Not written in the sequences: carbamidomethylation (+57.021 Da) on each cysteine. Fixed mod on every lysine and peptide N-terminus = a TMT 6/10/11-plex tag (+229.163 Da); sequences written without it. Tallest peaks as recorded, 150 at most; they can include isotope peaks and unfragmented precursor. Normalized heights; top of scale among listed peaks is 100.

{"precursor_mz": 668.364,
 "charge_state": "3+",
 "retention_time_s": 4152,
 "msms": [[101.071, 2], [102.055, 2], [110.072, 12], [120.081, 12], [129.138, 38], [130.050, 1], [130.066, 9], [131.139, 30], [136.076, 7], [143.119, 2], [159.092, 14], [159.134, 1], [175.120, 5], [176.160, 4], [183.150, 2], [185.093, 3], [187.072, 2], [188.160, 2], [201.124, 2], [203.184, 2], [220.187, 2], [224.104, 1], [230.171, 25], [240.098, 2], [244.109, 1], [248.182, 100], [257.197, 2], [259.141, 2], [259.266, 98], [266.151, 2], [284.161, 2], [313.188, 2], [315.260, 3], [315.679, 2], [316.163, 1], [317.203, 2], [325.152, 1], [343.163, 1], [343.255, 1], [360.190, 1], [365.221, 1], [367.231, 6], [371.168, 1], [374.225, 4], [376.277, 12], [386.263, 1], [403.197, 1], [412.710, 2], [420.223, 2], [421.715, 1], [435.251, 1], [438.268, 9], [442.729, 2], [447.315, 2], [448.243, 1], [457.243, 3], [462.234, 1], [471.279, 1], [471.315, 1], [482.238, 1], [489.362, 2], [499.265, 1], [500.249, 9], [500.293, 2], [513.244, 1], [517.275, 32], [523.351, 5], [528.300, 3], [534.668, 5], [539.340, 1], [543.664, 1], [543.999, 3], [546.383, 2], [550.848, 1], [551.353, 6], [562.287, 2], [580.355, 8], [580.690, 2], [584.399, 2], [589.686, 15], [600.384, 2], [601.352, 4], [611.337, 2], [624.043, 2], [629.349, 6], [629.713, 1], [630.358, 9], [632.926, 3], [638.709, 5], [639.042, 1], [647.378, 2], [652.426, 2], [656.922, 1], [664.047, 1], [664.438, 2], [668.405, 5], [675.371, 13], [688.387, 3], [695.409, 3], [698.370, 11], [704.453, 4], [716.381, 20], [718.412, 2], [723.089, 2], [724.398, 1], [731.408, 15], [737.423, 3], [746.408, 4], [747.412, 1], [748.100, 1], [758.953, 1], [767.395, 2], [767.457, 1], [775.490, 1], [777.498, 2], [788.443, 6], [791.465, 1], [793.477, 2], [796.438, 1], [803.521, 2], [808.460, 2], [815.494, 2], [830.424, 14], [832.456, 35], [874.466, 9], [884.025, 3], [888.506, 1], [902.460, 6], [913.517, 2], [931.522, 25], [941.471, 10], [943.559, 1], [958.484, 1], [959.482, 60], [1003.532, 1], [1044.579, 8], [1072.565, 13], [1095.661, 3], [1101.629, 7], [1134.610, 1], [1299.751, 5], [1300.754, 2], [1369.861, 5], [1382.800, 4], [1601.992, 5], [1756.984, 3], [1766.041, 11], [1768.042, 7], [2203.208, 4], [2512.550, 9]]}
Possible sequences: {"SGPGTSWGIVTTIPSGTR": 0.99}
Matched intensity: 42%
Bond coverage: 15 of 17
Taxon: Bacillus subtilis
Observed mass: 2002.070 Da
Order not fixed by the main ion series: S15-T17
Peak assignments: 129.138 reporter ion, 131.139 reporter ion, 159.092 W immonium, 175.120 y1, 230.171 cleaved tag, 259.141 y5 2+, 316.163 y3-NH3, 317.203 b1, 343.163 int(PGTS), 374.225 b2, 403.197 y4-NH3, 420.223 y4, 471.279 b3, 499.265 y5-H2O, 500.249 y5-NH3, 517.275 y5, 528.300 b4, 601.352 a5, 611.337 b5-H2O, 629.349 b5, 630.358 y6, 688.387 a6, 698.370 b6-H2O, 716.381 b6, 731.408 y7, 832.456 y8, 874.466 a7, 902.460 b7, 913.517 y9-H2O, 931.522 y9, 941.471 b8-H2O, 959.482 b8, 1072.565 b9, 1101.629 y11

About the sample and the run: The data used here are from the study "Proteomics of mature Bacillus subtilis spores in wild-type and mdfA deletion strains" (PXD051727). Sample organism: Bacillus subtilis PY79. Proteins were cut into peptides with trypsin. The measurements were made on Orbitrap Fusion.